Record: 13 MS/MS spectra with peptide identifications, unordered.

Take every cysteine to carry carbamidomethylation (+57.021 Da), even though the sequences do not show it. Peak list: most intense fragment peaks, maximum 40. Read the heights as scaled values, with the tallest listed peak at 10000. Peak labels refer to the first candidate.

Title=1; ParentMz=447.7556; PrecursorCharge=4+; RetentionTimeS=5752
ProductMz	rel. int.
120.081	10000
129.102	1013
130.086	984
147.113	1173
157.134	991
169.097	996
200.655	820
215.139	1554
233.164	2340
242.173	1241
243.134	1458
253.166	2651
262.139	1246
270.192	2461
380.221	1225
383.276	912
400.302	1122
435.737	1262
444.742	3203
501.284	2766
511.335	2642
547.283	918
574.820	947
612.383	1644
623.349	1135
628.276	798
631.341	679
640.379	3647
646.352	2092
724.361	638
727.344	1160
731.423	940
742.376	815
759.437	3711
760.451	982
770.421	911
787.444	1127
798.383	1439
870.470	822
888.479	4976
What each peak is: 147.113 = y1, 262.139 = y2, 547.283 = y4, 646.352 = y5, 759.437 = y6, 380.221 = y6^2, 888.479 = y7, 444.742 = y7^2, 501.284 = y8^2, 574.820 = y9^2, 270.192 = b2, 383.276 = b3, 511.335 = b4, 640.379 = b5, 787.444 = b6, 129.102 = y1-H2O, 130.086 = y1-NH3, 870.470 = y7-H2O, 435.737 = y7-H2O^2, 253.166 = b2-NH3, 623.349 = b5-NH3, 770.421 = b6-NH3, 612.383 = a5, 215.139 = int(IE-CO), 243.134 = int(IE), 120.081 = imm F
Best match: IRIQEFIELVREDK
P(correct): 0.99
Calculated monoisotopic mass: 1786.9941 Da

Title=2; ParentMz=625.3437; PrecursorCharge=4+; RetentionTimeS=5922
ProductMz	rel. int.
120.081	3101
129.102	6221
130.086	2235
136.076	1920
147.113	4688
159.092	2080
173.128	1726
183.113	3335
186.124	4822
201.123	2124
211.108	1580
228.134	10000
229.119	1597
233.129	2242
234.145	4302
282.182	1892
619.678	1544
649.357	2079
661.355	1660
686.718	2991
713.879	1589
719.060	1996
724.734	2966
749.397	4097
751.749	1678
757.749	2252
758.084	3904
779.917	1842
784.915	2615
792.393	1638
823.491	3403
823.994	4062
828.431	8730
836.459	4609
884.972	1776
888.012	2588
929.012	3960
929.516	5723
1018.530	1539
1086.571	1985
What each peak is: 147.113 = y1, 234.145 = y2, 779.917 = y13^2, 836.459 = y14^2, 929.012 = y16^2, 619.678 = y16^3, 757.749 = y20^3, 228.134 = b2, 129.102 = y1-H2O, 130.086 = y1-NH3, 211.108 = b2-NH3, 120.081 = imm F, 758.084 = y20^3 isotope, 929.516 = y16^2 isotope
Best match: LNVDTVGKLEEEFTVARLHISK
P(correct): 0.90
Calculated monoisotopic mass: 2497.3540 Da

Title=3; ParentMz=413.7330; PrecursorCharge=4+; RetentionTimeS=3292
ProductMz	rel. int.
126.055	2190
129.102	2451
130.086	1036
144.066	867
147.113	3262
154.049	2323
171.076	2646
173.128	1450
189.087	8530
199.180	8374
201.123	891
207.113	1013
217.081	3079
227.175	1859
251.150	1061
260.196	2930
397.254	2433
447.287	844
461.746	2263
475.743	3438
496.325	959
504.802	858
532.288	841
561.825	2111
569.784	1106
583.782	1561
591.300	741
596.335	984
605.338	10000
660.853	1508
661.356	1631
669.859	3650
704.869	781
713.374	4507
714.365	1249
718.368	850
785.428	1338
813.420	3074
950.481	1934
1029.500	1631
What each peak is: 147.113 = y1, 260.196 = y2, 397.254 = y3, 496.325 = y4, 447.287 = y7^2, 504.802 = y8^2, 561.825 = y9^2, 605.338 = y10^2, 669.859 = y11^2, 713.374 = y12^2, 227.175 = b2, 129.102 = y1-H2O, 130.086 = y1-NH3, 596.335 = y10-H2O^2, 660.853 = y11-H2O^2, 704.869 = y12-NH3^2, 199.180 = a2, 173.128 = int(LS-CO), 189.087 = int(SE-CO), 201.123 = int(LS), 217.081 = int(SE), 251.150 = int(HL), 661.356 = y11-H2O^2 isotope
Best match: LLSESNDRLQVHLK
P(correct): 0.99
Calculated monoisotopic mass: 1650.9053 Da

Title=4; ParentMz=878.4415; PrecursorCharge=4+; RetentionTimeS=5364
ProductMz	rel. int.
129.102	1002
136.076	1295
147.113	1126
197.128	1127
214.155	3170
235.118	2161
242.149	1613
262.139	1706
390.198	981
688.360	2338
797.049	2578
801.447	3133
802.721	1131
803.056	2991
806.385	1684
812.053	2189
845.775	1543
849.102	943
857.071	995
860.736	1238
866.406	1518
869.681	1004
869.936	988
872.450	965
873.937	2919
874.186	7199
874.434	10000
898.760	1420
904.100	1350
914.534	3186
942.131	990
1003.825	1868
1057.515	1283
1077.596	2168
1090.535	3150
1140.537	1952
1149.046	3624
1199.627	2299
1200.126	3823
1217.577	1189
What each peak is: 147.113 = y1, 262.139 = y2, 390.198 = y3, 688.360 = y6, 801.447 = y7, 914.534 = y8, 1077.596 = y9, 1057.515 = y27^3, 1090.535 = y28^3, 242.149 = b2, 1149.046 = b20^2, 1217.577 = b21^2, 812.053 = b21^3, 866.406 = b22^3, 904.100 = b23^3, 129.102 = y1-H2O, 1199.627 = b10-H2O, 1140.537 = b20-NH3^2, 214.155 = a2, 873.937 = prec-H2O^4, 874.186 = prec-NH3^4, 136.076 = imm Y, 874.434 = prec-NH3^4 isotope
Best match: QLVAVNRWYSEGAYRCSQAGHYLLANIQDK
P(correct): 0.90
Calculated monoisotopic mass: 3509.7263 Da

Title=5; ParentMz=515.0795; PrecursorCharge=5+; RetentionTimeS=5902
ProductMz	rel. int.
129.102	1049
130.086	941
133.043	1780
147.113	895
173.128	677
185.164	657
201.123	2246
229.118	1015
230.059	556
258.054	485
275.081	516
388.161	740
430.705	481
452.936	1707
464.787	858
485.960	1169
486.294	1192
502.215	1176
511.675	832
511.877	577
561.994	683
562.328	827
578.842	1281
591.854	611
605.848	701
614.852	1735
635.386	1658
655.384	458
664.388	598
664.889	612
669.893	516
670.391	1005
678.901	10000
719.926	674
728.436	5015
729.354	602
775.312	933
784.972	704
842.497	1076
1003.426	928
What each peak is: 147.113 = y1, 464.787 = y8^2, 578.842 = y10^2, 635.386 = y11^2, 678.901 = y12^2, 452.936 = y12^3, 728.436 = y13^2, 485.960 = y13^3, 784.972 = y14^2, 842.497 = y15^2, 561.994 = y15^3, 275.081 = b2, 775.312 = b6, 388.161 = b6^2, 1003.426 = b8, 502.215 = b8^2, 129.102 = y1-H2O, 130.086 = y1-NH3, 669.893 = y12-H2O^2, 670.391 = y12-NH3^2, 719.926 = y13-NH3^2, 258.054 = b2-NH3, 133.043 = a1, 511.675 = prec-NH3^5, 173.128 = int(SL-CO), 201.123 = int(SL), 229.118 = int(LD), 486.294 = y13^3 isotope, 511.877 = prec-NH3^5 isotope, 562.328 = y15^3 isotope
Best match: CNQRESLDLVSLIDREGRALVK
P(correct): 0.90
Calculated monoisotopic mass: 2570.3599 Da

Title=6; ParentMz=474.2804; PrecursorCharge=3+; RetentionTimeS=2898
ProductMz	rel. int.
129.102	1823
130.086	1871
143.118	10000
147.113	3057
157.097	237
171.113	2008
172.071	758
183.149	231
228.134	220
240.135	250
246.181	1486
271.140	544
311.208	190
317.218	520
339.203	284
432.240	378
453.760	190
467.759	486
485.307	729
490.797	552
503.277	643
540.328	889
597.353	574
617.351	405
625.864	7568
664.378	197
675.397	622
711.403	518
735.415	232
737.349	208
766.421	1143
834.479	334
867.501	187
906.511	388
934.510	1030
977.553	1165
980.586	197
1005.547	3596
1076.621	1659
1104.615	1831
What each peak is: 147.113 = y1, 246.181 = y2, 317.218 = y3, 485.307 = y5, 711.403 = y7, 867.501 = y8, 980.586 = y9, 490.797 = y9^2, 540.328 = y10^2, 597.353 = y11^2, 625.864 = y12^2, 675.397 = y13^2, 171.113 = b2, 228.134 = b3, 1104.615 = b11, 129.102 = y1-H2O, 130.086 = y1-NH3, 617.351 = y12-NH3^2, 143.118 = a2, 1076.621 = a11, 157.097 = int(VG), 172.071 = int(GN), 240.135 = int(PAA), 271.140 = int(VGN), 339.203 = int(PAAV)
Best match: AVGNVLRPEPAAVK
P(correct): 0.99
Calculated monoisotopic mass: 1419.8198 Da

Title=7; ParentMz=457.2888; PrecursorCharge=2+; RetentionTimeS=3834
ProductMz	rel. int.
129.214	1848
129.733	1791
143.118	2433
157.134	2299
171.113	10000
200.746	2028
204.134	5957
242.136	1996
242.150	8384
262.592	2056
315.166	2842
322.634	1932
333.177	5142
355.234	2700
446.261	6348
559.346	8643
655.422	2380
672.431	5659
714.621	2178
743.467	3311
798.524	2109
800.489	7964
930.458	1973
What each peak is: 204.134 = y2, 333.177 = y3, 446.261 = y4, 559.346 = y5, 672.431 = y6, 743.467 = y7, 800.489 = y8, 171.113 = b2, 242.150 = b3, 355.234 = b4, 315.166 = y3-H2O, 143.118 = a2
Best match: LGALIIEGK
P(correct): 0.99
Calculated monoisotopic mass: 912.5644 Da

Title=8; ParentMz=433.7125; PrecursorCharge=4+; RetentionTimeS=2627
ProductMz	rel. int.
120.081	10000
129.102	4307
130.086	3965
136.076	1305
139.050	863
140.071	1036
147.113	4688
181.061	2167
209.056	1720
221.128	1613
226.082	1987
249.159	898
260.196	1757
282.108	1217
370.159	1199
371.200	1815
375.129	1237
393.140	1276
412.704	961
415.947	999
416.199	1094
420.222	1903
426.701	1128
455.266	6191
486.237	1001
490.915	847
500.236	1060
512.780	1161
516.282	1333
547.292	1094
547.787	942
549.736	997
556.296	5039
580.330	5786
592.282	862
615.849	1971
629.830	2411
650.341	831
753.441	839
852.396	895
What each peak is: 147.113 = y1, 260.196 = y2, 455.266 = y7^2, 512.780 = y8^2, 556.296 = y9^2, 371.200 = y9^3, 629.830 = y10^2, 420.222 = y10^3, 129.102 = y1-H2O, 130.086 = y1-NH3, 547.292 = y9-H2O^2, 547.787 = y9-NH3^2, 226.082 = b2-H2O, 549.736 = b9-H2O^2, 120.081 = imm F
Best match: ENETFSDHRENILK
P(correct): 0.90
Calculated monoisotopic mass: 1730.8224 Da

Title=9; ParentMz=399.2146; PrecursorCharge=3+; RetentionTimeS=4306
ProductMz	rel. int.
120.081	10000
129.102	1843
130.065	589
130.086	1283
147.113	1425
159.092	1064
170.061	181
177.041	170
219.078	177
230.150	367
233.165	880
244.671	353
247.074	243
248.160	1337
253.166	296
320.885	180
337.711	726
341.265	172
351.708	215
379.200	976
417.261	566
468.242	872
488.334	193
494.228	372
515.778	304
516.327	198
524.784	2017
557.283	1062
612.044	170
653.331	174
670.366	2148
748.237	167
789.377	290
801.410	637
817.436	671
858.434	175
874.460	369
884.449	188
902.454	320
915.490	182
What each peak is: 147.113 = y1, 248.160 = y2, 379.200 = y3, 494.228 = y4, 468.242 = y7^2, 524.784 = y8^2, 417.261 = b3, 516.327 = b4, 351.708 = b5^2, 817.436 = b6, 129.102 = y1-H2O, 130.086 = y1-NH3, 230.150 = y2-H2O, 515.778 = y8-H2O^2, 233.165 = a2, 488.334 = a4, 219.078 = int(DM-CO), 247.074 = int(DM), 557.283 = int(RVWD), 120.081 = imm F, 159.092 = imm W
Best match: FIRVWDMTK
P(correct): 0.99
Calculated monoisotopic mass: 1194.6219 Da

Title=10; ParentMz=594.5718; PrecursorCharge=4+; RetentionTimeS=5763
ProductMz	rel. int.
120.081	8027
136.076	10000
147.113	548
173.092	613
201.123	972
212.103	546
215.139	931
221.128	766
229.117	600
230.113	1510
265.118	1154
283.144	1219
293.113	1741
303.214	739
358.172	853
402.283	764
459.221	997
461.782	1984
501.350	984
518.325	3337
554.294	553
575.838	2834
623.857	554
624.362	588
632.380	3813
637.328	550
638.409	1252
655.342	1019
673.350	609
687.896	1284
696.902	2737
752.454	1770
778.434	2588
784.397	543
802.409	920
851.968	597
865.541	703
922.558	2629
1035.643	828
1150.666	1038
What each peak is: 147.113 = y1, 303.214 = y2, 402.283 = y3, 501.350 = y4, 638.409 = y5, 752.454 = y6, 865.541 = y7, 922.558 = y8, 461.782 = y8^2, 1035.643 = y9, 518.325 = y9^2, 1150.666 = y10, 575.838 = y10^2, 632.380 = y11^2, 696.902 = y12^2, 778.434 = y13^2, 851.968 = y14^2, 230.113 = b2, 358.172 = b3, 459.221 = b4, 673.350 = b6, 687.896 = y12-H2O^2, 212.103 = b2-H2O, 554.294 = b5-H2O, 655.342 = b6-H2O, 802.409 = b7-H2O, 201.123 = int(LD-CO), 215.139 = int(TL), 229.117 = int(LD), 265.118 = int(YE-CO), 293.113 = int(YE), 120.081 = imm F, 136.076 = imm Y
Best match: TQQTLTFYELDLGLNHVVRK
P(correct): 0.99
Calculated monoisotopic mass: 2374.2645 Da

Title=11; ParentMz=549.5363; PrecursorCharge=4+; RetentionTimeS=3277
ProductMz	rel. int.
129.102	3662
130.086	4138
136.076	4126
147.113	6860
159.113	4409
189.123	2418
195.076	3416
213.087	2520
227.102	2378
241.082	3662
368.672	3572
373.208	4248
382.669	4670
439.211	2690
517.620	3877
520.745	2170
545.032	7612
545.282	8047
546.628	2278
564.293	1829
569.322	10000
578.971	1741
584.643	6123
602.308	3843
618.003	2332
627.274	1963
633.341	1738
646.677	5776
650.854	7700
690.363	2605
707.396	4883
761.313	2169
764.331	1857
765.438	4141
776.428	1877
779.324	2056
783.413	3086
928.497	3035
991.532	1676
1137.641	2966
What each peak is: 147.113 = y1, 373.208 = y3, 1137.641 = y10, 569.322 = y10^2, 650.854 = y11^2, 707.396 = y12^2, 517.620 = y13^3, 546.628 = y14^3, 584.643 = y15^3, 646.677 = y17^3, 129.102 = y1-H2O, 130.086 = y1-NH3, 241.082 = b2-NH3, 627.274 = b6-H2O, 764.331 = b7-H2O, 382.669 = b7-H2O^2, 439.211 = b8-H2O^2, 520.745 = b9-H2O^2, 545.032 = prec-H2O^4, 545.282 = prec-NH3^4, 227.102 = int(PE), 136.076 = imm Y
Best match: QESVNSHIYPAIRNVNPEK
P(correct): 0.99
Calculated monoisotopic mass: 2194.1131 Da

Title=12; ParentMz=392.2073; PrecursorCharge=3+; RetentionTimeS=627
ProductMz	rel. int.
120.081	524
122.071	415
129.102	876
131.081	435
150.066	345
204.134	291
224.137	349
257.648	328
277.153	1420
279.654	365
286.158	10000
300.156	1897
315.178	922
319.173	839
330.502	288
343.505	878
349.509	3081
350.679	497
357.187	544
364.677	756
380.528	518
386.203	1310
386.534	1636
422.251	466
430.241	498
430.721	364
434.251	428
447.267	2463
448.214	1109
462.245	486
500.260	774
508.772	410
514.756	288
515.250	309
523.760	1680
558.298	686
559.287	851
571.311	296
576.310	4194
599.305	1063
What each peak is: 204.134 = y2, 447.267 = y4, 224.137 = y4^2, 576.310 = y5, 357.187 = y6^2, 430.721 = y7^2, 508.772 = y8^2, 315.178 = b3, 462.245 = b4, 599.305 = b5, 300.156 = b5^2, 364.677 = b6^2, 514.756 = b9^2, 129.102 = y1-H2O, 430.241 = y4-NH3, 558.298 = y5-H2O, 279.654 = y5-H2O^2, 500.260 = y8-NH3^2, 131.081 = a2, 434.251 = a4, 571.311 = a5, 386.203 = prec-H2O^3, 386.534 = prec-NH3^3, 120.081 = imm F
Best match: GTRFHESRGK
P(correct): 0.99
Calculated monoisotopic mass: 1173.6003 Da

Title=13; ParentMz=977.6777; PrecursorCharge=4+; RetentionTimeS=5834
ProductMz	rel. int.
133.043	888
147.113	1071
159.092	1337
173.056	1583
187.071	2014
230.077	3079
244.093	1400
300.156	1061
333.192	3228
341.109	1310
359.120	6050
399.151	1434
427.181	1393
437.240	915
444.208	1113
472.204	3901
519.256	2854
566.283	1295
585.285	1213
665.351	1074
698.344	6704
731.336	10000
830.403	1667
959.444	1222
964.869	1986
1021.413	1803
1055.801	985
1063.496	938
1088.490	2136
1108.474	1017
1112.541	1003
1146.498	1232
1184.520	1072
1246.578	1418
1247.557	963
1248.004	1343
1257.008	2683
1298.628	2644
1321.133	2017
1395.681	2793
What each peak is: 147.113 = y1, 333.192 = y2, 519.256 = y4, 731.336 = y6, 830.403 = y7, 959.444 = y8, 1088.490 = y9, 1298.628 = y11, 1395.681 = y12, 698.344 = y12^2, 1321.133 = y22^2, 1108.474 = y27^3, 173.056 = b2, 230.077 = b3, 359.120 = b4, 472.204 = b5, 585.285 = b6, 1257.008 = b21^2, 341.109 = b4-H2O, 1248.004 = b21-H2O^2, 444.208 = a5, 187.071 = int(GE), 244.093 = int(GGE), 300.156 = int(GEL), 399.151 = int(PDGE), 437.240 = int(PPLE), 566.283 = int(PPLEE), 665.351 = int(PPLEEV), 133.043 = imm C(cam), 159.092 = imm W
Best match: DGGELLCCDSCPSAYHRFCLNPPLEEVPDGEWK
P(correct): 0.90
Calculated monoisotopic mass: 3906.6746 Da

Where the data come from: Source species: Trichoplusia ni. The sample: strain: High Five cells; material: purified recombinant human UBR4/KCMF1/CALM1 complex with copurified insect proteins; extract: HisTrap affinity and size-exclusion purification. Peptides were produced with trypsin as the protease. The measurements used Orbitrap Exploris 480 as the mass spectrometer and HCD for fragmentation.